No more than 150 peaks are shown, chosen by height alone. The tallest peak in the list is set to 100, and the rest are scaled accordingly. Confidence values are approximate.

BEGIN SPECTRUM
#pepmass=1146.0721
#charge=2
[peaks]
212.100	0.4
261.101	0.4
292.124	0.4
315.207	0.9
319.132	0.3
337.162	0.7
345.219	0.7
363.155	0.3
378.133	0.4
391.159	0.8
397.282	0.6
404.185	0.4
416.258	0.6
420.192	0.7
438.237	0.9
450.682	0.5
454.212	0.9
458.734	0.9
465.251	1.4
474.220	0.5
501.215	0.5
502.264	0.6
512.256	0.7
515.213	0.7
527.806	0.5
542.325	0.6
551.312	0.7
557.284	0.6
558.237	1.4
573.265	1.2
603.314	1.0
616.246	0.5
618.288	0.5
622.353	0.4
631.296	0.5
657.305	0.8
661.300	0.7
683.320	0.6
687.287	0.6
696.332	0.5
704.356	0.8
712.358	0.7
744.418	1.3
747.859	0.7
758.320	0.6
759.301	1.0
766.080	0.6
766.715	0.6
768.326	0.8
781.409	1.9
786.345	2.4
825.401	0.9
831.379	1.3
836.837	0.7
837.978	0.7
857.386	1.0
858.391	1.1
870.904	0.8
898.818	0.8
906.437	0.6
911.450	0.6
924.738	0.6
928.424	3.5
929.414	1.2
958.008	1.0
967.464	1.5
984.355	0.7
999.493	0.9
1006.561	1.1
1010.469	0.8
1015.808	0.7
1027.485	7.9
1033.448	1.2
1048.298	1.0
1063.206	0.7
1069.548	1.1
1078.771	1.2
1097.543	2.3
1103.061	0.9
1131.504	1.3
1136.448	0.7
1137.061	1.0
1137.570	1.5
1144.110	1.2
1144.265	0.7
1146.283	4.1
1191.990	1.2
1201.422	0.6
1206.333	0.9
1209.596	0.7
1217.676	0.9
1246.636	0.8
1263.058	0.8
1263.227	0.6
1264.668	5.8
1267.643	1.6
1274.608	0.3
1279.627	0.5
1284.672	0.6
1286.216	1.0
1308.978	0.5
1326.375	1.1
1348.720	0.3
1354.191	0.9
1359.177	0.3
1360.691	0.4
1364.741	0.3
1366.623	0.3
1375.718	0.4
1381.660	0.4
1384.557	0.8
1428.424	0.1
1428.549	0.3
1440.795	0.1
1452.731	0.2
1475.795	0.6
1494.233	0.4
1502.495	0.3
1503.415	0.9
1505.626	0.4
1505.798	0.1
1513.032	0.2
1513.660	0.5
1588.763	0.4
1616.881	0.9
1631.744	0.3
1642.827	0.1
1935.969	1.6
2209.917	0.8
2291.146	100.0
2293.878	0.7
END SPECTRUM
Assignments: 438.24 [y4], 454.21 [b5-H2O], 551.31 [y5], 657.31 [b7], 768.33 [b8-H2O], 781.41 [y7], 786.35 [b8], 857.39 [b9], 858.39 [b9 M+1], 928.42 [b10], 999.49 [a11], 1010.47 [b11-NH3], 1027.49 [b11], 1137.06 [p-H2O^2], 1137.57 [p-H2O^2 M+1], 1246.64 [y11-H2O], 1264.67 [y11], 1505.80 [y14], 2291.15 [p]
What it could be:
  VPMGSGQEAAVPVTWTEIFSGK: toss-up

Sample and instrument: The sample comes from Homo sapiens. Proteins were cut into peptides with trypsin. Instrument used: timsTOF Pro. Processing: isotope clusters collapsed and converted to charge 1; other peaks left as measured.